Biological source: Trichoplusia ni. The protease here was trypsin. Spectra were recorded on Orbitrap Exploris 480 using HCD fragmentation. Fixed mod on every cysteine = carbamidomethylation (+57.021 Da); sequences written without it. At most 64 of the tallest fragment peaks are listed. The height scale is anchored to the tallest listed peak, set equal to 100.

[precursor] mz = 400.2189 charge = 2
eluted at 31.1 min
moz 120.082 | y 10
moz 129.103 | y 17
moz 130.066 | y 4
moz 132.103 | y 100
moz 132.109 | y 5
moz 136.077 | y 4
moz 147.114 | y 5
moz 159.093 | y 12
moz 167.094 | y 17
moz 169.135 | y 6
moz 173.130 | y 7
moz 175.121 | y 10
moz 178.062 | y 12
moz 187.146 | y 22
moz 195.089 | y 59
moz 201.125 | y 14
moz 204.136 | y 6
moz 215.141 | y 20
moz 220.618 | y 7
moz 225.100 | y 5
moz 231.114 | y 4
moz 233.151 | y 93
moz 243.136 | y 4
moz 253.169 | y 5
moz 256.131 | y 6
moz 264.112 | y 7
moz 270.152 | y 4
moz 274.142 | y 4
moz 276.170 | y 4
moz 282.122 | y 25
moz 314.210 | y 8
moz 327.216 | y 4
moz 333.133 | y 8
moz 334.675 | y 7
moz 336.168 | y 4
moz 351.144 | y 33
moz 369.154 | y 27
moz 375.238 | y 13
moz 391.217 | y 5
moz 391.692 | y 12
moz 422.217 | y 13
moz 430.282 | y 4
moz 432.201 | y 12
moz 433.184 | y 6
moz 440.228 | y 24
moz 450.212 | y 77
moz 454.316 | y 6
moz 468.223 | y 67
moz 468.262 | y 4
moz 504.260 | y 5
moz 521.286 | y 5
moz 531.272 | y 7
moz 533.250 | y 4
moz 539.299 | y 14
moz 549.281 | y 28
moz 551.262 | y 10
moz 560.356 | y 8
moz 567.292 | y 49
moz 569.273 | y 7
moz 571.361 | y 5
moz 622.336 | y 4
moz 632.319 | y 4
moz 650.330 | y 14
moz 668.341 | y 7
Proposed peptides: {"GHSSVVTL": "99%"}
Precursor mass error: -0.4 ppm | Cleavages seen: 6 of 7 | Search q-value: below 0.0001 | Protein's organism: Trichoplusia ni
Annotated peaks:
y1 132.103
y2 233.151
b5-H2O 450.212
b5 468.223
b2 195.089
b6 567.292
b4-H2O 351.144
b6-H2O 549.281
b4 369.154
b3 282.122
a5 440.228
y2-H2O 215.141
a2 167.094
b7-H2O 650.330
a6 539.299
int. VT 201.125
y3-H2O 314.210
b3-H2O 264.112
b7 668.341
b7²⁺ 334.675
int. VT-CO 173.130
int. SSV-H2O 256.131
int. HS 225.100
precursor-H2O²⁺ 391.217
int. SSV 274.142